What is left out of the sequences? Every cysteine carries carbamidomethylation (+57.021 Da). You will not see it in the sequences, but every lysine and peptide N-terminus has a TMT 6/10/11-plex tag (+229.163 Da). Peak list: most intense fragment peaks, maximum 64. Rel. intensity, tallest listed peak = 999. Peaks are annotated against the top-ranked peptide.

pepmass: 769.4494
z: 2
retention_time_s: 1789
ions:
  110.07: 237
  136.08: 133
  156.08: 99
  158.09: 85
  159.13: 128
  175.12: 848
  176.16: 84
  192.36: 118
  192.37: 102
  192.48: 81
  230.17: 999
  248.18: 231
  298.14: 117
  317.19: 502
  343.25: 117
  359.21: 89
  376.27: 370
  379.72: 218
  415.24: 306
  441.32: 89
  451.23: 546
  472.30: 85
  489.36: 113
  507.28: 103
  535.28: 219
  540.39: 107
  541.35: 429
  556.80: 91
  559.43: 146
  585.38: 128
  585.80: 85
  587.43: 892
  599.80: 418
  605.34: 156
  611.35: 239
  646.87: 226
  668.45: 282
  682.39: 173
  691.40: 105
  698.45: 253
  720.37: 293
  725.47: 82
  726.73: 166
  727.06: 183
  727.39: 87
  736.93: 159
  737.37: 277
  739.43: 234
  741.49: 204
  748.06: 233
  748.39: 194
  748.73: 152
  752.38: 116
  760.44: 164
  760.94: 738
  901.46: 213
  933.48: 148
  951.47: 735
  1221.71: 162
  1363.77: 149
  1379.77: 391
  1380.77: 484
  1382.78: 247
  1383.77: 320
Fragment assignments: 175.12 -> y1 +R, 317.19 -> y3 +AA, 951.47 -> y8, 587.43 -> b1 +K, 1221.71 -> b6, 611.35 -> b6(2+), 646.87 -> b7(2+) +A, 1363.77 -> b8 +A, 682.39 -> b8(2+), 158.09 -> y1-17, 559.43 -> a1, 760.44 -> prec-18(2+), 760.94 -> prec-17(2+), 230.17 -> intact tag
Sequence: KPNFFEAAR
Conf.: highly likely
Mods: only the fixed ones | Formula: C66[13C]8H114N16[15N]2O17 | Theoretical neutral mass: 1536.8818 Da | Share of listed intensity explained: 38% | Backbone bonds with an ion: 4 of 8 | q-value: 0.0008 | Source protein: Heterodisulfide reductase subunit E (DQK91_02320, A0A6P1ZQN0) | Protein positions: 200-208 | Order not fixed by the main ion series: P2-E6

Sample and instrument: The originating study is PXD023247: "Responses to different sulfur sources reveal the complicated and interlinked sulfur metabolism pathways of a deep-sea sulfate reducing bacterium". Origin (species): Oceanidesulfovibrio marinus. Conditions of this sample: run type: fraction series; strain: CS1; material: cells. The proteins underwent trypsin digestion. Acquisition: HCD on Q Exactive Plus.